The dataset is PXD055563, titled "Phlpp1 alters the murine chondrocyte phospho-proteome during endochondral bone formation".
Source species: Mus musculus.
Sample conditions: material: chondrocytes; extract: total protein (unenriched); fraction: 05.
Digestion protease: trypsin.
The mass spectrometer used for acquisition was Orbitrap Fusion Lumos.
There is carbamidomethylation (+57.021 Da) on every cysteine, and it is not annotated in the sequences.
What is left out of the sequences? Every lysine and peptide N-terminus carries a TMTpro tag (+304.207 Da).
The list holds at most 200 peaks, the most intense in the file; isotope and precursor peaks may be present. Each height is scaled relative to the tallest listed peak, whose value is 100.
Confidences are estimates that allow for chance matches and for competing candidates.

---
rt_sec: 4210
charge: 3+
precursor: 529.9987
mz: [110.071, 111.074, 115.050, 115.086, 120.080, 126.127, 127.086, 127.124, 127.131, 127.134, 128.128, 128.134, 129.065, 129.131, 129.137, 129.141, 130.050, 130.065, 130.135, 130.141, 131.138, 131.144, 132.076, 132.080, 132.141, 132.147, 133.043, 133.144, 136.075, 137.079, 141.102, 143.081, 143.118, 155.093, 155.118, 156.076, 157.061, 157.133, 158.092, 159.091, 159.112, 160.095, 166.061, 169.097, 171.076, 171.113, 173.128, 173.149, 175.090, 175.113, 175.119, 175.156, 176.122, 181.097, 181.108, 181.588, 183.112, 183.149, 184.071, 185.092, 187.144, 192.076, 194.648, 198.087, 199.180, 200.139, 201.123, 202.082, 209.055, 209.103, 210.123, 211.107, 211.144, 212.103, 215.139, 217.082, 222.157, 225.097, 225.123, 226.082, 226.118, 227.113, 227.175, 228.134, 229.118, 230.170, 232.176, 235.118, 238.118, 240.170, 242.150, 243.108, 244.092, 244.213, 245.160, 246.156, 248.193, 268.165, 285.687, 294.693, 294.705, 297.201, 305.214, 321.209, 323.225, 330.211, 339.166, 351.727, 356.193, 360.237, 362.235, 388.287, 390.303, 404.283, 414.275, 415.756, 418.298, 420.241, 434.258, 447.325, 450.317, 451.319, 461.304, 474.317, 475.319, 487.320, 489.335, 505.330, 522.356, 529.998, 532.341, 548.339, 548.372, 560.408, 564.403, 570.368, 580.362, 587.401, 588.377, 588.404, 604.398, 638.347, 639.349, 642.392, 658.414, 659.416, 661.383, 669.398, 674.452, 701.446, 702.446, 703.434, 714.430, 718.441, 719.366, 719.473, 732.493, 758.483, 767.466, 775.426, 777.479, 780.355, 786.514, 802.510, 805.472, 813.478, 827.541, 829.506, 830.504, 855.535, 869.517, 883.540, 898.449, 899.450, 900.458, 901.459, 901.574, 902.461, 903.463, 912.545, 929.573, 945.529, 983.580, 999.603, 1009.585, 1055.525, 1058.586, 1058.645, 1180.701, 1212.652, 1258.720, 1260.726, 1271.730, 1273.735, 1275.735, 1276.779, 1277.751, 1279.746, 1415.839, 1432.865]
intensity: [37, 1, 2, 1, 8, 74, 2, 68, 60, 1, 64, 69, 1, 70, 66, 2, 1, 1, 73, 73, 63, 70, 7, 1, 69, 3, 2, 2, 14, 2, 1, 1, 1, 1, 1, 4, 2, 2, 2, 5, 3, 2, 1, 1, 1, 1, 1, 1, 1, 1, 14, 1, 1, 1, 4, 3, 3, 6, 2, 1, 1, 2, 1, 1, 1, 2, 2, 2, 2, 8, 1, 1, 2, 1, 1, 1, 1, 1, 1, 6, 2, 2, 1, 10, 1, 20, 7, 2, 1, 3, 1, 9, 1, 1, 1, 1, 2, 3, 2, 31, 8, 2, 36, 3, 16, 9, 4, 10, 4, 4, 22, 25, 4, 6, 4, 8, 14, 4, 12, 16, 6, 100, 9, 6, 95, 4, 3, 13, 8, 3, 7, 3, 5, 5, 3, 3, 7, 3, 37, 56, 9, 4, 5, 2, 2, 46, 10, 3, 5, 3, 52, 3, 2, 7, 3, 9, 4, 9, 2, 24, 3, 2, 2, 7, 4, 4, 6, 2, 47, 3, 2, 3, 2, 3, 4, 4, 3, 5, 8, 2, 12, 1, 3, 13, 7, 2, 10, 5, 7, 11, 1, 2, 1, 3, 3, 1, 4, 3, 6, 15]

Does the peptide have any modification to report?
No, none to report.

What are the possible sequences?
GILNQVAHK 0.99

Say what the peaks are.
451.319 is y1, 475.319 is b2, 126.127 is tag reporter, 130.141 is tag reporter, 130.135 is tag reporter, 129.131 is tag reporter, 131.144 is tag reporter, 128.134 is tag reporter, 132.141 is tag reporter, 127.124 is tag reporter, 129.137 is tag reporter, 128.128 is tag reporter, 131.138 is tag reporter, 127.131 is tag reporter, 588.404 is b3, 702.446 is b4, 830.504 is b5, 659.416 is y3, 110.071 is imm. H, 588.377 is y2, 305.214 is whole tag, 294.693 is y2++, 362.235 is b1, 447.325 is a2, 929.573 is b6, 228.134 is internal LN, 243.108 is internal NQ, 758.483 is y4, 330.211 is y3++, 209.103 is internal AH, 802.510 is a5, 560.408 is a3, 674.452 is a4, 181.108 is internal AH-CO, 356.193 is internal LNQ, 813.478 is b5-NH3, 983.580 is b7-NH3, 901.574 is a6, 529.998 is precursor+++, 132.147 is tag reporter, 570.368 is y2-H2O, 869.517 is y5-NH3, 200.139 is internal LN-CO, 912.545 is b6-NH3, 133.144 is tag reporter, 642.392 is y3-NH3, 129.141 is tag reporter, 127.134 is tag reporter, 171.113 is internal VA, 111.074 is imm. H isotope, 143.118 is internal VA-CO, 199.180 is internal IL-CO, 227.175 is internal IL

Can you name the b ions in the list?
b1, b2, b3, b4, b5 and b6.